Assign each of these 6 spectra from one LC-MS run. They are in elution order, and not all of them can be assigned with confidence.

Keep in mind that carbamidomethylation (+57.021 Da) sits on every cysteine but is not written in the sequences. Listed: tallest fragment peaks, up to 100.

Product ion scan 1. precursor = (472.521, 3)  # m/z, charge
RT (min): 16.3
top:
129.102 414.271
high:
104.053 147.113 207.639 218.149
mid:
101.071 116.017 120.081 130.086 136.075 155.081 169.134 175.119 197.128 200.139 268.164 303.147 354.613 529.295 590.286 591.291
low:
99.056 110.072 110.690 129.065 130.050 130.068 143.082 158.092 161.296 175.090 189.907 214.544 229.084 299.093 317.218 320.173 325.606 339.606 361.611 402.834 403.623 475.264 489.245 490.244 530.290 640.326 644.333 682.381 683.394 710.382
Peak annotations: no assignments
Candidate sequences: no reliable match

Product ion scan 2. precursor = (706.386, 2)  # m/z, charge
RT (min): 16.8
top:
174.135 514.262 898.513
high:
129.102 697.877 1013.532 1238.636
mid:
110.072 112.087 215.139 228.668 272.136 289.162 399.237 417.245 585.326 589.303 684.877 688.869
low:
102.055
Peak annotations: no assignments
Candidate sequences: none found

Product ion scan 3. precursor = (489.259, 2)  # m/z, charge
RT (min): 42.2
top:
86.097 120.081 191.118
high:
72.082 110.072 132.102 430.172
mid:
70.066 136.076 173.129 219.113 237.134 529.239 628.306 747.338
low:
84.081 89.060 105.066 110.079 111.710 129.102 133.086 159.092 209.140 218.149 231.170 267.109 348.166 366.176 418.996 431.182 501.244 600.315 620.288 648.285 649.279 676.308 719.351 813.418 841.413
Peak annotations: no assignments
Candidate sequences: unassigned

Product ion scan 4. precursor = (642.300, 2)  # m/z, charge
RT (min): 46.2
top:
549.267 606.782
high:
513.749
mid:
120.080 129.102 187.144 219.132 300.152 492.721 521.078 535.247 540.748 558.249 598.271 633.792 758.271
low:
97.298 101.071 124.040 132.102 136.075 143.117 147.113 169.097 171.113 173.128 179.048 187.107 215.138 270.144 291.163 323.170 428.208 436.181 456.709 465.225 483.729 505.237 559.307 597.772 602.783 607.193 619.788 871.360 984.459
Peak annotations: no assignments
Candidate sequences: unassigned

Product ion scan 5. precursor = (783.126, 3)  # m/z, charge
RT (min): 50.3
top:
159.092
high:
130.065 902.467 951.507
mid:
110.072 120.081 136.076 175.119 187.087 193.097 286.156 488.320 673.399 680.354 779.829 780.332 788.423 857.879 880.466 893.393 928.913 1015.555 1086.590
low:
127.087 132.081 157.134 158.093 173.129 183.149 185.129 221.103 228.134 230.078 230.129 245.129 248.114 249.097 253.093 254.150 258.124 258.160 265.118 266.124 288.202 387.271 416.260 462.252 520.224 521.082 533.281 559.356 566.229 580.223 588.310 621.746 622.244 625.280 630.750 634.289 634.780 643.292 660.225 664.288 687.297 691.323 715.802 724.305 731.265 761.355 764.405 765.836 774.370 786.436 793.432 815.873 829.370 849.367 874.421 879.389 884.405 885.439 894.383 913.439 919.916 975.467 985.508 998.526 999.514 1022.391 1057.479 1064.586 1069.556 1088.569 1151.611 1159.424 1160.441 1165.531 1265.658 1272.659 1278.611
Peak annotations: no assignments
Candidate sequences: not identified
Some peaks fit a peptide that may have been co-isolated: QHQKGESTSTNSIASIFAWTR, 3+, precursor 783.72. Ions: y1 175.119, b2 266.124, y4 533.281, y5 680.354, y6 793.432, y7 880.466, y8 951.507, y9 1064.586, y11 1265.658

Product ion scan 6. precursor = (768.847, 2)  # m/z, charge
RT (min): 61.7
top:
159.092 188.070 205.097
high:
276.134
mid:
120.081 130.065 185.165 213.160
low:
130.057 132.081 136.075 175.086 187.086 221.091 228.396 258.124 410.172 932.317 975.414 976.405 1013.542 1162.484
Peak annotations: no assignments
Candidate sequences: no confident match

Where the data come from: organism=Caulobacter vibrioides. Experimental condition: strain: NA1000 derivative; material: cells; extract: anti-FLAG co-immunoprecipitation after formaldehyde crosslinking. The enzyme used for digestion was trypsin. Fragment spectra were generated by HCD and measured on Q Exactive Plus.